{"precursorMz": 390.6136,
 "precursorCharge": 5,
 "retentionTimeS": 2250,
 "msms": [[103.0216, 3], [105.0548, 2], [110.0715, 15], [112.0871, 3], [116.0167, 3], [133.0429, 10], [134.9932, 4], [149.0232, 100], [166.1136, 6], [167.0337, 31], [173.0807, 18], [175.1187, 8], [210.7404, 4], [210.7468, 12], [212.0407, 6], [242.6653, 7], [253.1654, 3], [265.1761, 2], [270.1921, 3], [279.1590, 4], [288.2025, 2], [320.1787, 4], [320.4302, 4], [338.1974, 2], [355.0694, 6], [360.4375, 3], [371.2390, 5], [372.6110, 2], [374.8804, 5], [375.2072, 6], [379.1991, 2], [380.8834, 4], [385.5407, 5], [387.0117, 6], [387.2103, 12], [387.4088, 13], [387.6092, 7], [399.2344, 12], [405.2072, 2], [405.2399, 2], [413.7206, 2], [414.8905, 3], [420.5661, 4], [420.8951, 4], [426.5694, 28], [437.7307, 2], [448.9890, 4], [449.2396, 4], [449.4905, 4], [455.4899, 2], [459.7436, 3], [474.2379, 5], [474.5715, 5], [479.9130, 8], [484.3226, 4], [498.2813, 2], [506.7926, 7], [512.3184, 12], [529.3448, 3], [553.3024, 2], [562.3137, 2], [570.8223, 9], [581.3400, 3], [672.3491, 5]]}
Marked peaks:
m/z 175.1187: y1 +R
m/z 166.1136: y2(2+) +R
m/z 279.1590: y4(2+) +PE
m/z 506.7926: y7(2+) +WLR
m/z 338.1974: y7(3+)
m/z 570.8223: y8(2+) +Q
m/z 380.8834: y8(3+)
m/z 426.5694: y9(3+) +H
m/z 479.9130: y10(3+) +C[Carbamidomethyl]
m/z 270.1921: b2 +LR
m/z 399.2344: b3 +E
m/z 512.3184: b4 +L
m/z 672.3491: b5 +C[Carbamidomethyl]
m/z 405.2072: b6(2+) +H
m/z 405.2399: y6-17(2+)
m/z 498.2813: y7-17(2+)
m/z 562.3137: y8-17(2+)
m/z 253.1654: b2-17
m/z 371.2390: a3
m/z 484.3226: a4
m/z 387.0117: parent-18(5+)
m/z 387.2103: parent-17(5+)
m/z 110.0715: imm(H)
m/z 112.0871: imm(R-17)
m/z 133.0429: imm(C(cam))
m/z 387.4088: parent-17(5+) M+1
m/z 387.6092: parent-17(5+) M+2
Likeliest peptide: LRELC[Carbamidomethyl]HQWLRPERR
Certainty: 0.99
PTMs: carbamidomethylation on C5
Theoretical neutral mass: 1948.0326 Da
Precursor error: -0.5 ppm
Protein: Zinc finger protein 202 (ZNF202, O95125)
Position in protein: 67-80
Organism: Homo sapiens
Observed mass: 1948.032 Da
Order not shown by the fragments: L1-R2, W8-R10, P11-E12

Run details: Material from Homo sapiens was analysed. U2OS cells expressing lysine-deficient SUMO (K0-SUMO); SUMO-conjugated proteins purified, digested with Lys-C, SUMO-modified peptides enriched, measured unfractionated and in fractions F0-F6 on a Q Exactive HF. Conditions of this sample: strain: U2OS; material: cells; extract: SUMO-modified peptides enriched; method: Q Exactive HF, unfractionated; fraction: unfractionated. The fragmentation method was HCD.